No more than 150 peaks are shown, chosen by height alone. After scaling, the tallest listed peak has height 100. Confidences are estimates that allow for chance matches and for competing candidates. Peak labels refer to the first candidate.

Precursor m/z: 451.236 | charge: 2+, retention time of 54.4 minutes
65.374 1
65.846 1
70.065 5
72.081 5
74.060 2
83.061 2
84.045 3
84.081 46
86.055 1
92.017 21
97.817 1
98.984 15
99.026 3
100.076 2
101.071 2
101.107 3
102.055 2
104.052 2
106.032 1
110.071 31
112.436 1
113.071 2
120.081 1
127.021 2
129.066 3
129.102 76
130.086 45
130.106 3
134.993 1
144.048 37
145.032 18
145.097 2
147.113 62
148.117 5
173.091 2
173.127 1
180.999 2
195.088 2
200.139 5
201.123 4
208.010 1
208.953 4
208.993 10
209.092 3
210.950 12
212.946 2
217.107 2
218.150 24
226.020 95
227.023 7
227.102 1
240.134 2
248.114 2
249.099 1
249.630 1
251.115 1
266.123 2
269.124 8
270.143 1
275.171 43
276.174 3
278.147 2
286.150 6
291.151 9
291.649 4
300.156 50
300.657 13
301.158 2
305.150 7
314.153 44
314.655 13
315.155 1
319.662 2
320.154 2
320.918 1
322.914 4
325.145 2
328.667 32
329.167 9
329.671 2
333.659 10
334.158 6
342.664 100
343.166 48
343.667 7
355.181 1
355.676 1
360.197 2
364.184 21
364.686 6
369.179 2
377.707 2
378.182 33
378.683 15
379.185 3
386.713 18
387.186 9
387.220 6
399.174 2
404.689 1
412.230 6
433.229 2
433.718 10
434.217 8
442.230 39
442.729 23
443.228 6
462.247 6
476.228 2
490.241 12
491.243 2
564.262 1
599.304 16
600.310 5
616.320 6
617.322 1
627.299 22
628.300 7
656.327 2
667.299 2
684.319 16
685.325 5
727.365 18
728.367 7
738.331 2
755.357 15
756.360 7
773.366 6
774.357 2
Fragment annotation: b(6)++ 342.664 | y(1)-H2O 129.102 | y(1) 147.113 | b(6)++ isotope 343.166 | K-NH3 immonium 84.081 | y(1)-NH3 130.086 | b(5)++ 314.153 | y(3) 275.171 | prec-H2O++ 442.230 | b(7)++ 378.182 | H immonium 110.071 | y(2) 218.150 | prec-H2O++ isotope 442.729 | b(5) 627.299 | y(7)++ 386.713 | a(7) 727.365 | b(6) 684.319 | a(5) 599.304 | b(7)++ isotope 378.683 | b(7) 755.357 | b(5)++ isotope 314.655 | b(4) 490.241 | b(6)-H2O++ 333.659 | b(2)-NH3 269.124 | b(6)++ 2nd isotope 343.667 | b(7) isotope 756.360 | a(7) isotope 728.367 | b(5) isotope 628.300 | b(5)-H2O++ 305.150 | prec-H2O++ 2nd isotope 443.228 | b(6)-H2O++ isotope 334.158 | b(2) 286.150 | y(6) 616.320 | a(4) 462.247 | y(4) 412.230 | a(5) isotope 600.310 | b(6) isotope 685.325 | y(2)-H2O 200.139 | y(1) isotope 148.117 | y(2)-NH3 201.123 | internal GA 129.066 | E-H2O immonium 84.045 | K immonium 101.107 | y(3) isotope 276.174 | y(1)-H2O isotope 130.106 | b(7)++ 2nd isotope 379.185 | b(4) isotope 491.243 | internal HG 195.088 | a(6) 656.327 | a(1) 102.055 | b(7)-NH3 738.331 | internal HGA 266.123 | b(7)-H2O++ 369.179 | internal GFHG 399.174 | b(6)-NH3 667.299 | internal GA-CO 101.071 | F immonium 120.081 | y(6) isotope 617.322 | b(5)++ 2nd isotope 315.155
Putative peptide: ERGFHGAK
Est. probability: 0.99
PTMs: none
Monoisotopic mass: 900.4566 Da
Backbone bonds with an ion: 6 of 7
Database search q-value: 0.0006
Protein: Urease subunit alpha (ureA, P14916)
Residues: 220-227
Taxon: Helicobacter pylori
Measured neutral mass: 900.457 Da

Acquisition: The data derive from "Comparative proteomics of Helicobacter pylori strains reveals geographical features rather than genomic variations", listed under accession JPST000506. The sample: organism: Helicobacter pylori. Digestion of the proteins employed trypsin.